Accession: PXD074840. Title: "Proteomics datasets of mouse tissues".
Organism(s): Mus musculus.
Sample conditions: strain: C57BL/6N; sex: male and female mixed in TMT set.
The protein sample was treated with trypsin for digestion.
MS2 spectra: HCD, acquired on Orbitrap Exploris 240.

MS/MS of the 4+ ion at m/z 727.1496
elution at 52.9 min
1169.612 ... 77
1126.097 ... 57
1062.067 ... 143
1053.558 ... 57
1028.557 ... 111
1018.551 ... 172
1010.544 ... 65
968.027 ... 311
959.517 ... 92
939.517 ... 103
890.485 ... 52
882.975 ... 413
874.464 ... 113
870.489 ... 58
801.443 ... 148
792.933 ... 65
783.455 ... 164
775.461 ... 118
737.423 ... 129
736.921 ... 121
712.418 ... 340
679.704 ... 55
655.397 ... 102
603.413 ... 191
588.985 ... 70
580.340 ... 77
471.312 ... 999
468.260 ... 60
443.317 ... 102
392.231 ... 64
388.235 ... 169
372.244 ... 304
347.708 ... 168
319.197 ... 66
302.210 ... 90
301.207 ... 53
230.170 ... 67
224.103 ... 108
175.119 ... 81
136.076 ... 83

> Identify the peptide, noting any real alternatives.
[TMT6plex]-AAVPSGASTGIYEALELRDGDK[TMT6plex]AR, secure

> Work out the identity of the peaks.
immonium Y = 136.076, y1 = 175.119, tag ion = 230.170, b1 = 301.207, y3^2+ = 302.210, b2 = 372.244, y5^2+ = 388.235, a3 = 443.317, b3 = 471.312, y8^2+ = 580.340, y13^3+ = 588.985, y3 = 603.413, b5 = 655.397, b6 = 712.418, y11^2+ = 736.921, y11^2+ isotope = 737.423, y5 = 775.461, b7 = 783.455, y12-NH3^2+ = 792.933, y12^2+ = 801.443, b8 = 870.489, y13-NH3^2+ = 874.464, y13^2+ = 882.975, y6 = 890.485, y14^2+ = 939.517, y15-NH3^2+ = 959.517, y15^2+ = 968.027, b10-H2O = 1010.544, y16^2+ = 1018.551, b10 = 1028.557, y17-NH3^2+ = 1053.558, y17^2+ = 1062.067, y19^2+ = 1126.097, y20^2+ = 1169.612

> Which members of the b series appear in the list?
b1, b2, b3, b5, b6, b7, b8 and b10.

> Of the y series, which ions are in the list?
y1, y3, y5, y6, y8, y11, y12, y13, y14, y15, y16, y17, y19 and y20.

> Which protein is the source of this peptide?
Beta-enolase (Eno3, P21550), residues 33 to 56.